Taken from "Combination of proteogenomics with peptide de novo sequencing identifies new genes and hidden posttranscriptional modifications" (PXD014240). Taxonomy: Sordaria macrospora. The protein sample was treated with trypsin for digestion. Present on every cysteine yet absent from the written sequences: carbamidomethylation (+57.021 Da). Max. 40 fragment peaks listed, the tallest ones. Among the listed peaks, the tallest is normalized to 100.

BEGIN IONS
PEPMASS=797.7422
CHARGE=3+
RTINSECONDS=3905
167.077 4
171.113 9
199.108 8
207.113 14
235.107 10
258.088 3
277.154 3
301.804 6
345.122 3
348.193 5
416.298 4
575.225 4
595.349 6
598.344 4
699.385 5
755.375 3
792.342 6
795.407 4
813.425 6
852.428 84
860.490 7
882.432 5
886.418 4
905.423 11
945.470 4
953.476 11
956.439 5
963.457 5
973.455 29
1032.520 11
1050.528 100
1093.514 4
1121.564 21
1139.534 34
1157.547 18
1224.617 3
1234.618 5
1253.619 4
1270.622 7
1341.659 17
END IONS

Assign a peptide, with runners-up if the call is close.
SFIIHTNCPSLAPTPCSFTIK
Chance of being right: 90%

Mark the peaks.
595.349 y5
755.375 y6
852.428 y7
953.476 y8
1050.528 y9
1121.564 y10
235.107 b2
348.193 b3
699.385 b6
813.425 b7
973.455 b8
1157.547 b10
1270.622 b11
1341.659 b12
1032.520 y9-H2O
795.407 b7-H2O
956.439 b8-NH3
1139.534 b10-H2O
207.113 a2
171.113 internal PT-CO
199.108 internal PT
345.122 internal CPS

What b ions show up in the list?
b2, b3, b6, b7, b8, b10, b11 and b12.

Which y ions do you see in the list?
y5, y6, y7, y8, y9 and y10.